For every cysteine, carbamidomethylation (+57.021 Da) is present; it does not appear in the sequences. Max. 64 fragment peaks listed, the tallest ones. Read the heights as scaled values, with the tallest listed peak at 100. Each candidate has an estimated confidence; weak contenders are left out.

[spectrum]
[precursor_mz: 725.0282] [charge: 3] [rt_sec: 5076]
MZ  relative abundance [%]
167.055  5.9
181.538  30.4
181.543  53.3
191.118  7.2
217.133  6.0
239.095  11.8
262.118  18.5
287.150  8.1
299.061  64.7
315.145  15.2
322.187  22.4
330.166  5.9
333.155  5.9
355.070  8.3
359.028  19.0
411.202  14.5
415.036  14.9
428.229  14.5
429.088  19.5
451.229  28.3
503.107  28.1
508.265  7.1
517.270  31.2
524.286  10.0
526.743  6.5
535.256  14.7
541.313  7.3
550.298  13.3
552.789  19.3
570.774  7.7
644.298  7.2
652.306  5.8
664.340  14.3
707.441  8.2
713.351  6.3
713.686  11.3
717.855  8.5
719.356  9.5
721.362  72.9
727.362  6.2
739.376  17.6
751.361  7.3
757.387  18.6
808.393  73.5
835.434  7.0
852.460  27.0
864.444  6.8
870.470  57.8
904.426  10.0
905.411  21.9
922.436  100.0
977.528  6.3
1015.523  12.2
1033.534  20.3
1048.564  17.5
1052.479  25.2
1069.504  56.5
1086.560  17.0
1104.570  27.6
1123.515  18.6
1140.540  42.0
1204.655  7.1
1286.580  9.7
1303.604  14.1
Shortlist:
* QWLIDTLYAFNSGNVERF [high]
Formula: C101H145N25O29 | Error: -0.6 ppm | Explained intensity: 67% | Bonds covered: 14 of 17 | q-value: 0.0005 | Species: Homo sapiens | Neutral mass: 2172.063 Da | Residues whose order the peaks leave open: Q1-W2, D5-T6, R17-F18
Matched peaks: 922.436 is y8 | 808.393 is y7 | 721.362 is y6 | 870.470 is b7 | 1069.504 is y9 | 1140.540 is y10 | 451.229 is y3 | 1104.570 is b9 | 852.460 is b7-H2O | 1052.479 is y9-NH3 | 322.187 is y2 | 905.411 is y8-NH3 | 1033.534 is b8 | 757.387 is b6 | 1123.515 is y10-NH3 | 262.118 is FN internal | 739.376 is b6-H2O | 1086.560 is b9-H2O | 315.145 is b2 | 535.256 is y9²⁺ | 411.202 is b3-NH3 | 428.229 is b3 | 664.340 is y5 | 1303.604 is y11 | 550.298 is y4 | 1015.523 is b8-H2O | 904.426 is y8-H2O | 524.286 is b4-NH3 | 1286.580 is y11-NH3 | 719.356 is precursor-NH3³⁺ | 287.150 is a2 | 570.774 is y10²⁺ | 541.313 is b4 | 526.743 is y9-NH3²⁺ | 333.155 is AFN internal | 330.166 is IDT internal | 652.306 is y11²⁺

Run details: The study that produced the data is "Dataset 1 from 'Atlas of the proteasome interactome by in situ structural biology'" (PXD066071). The sample derives from Homo sapiens. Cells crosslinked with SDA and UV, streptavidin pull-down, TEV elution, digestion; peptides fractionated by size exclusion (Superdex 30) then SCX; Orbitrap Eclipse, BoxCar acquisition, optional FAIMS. Conditions of this sample: treatment: in situ SDA crosslinking with UV; fraction: SEC fraction 8. Cleavage enzyme: trypsin. Data were collected on Orbitrap Eclipse.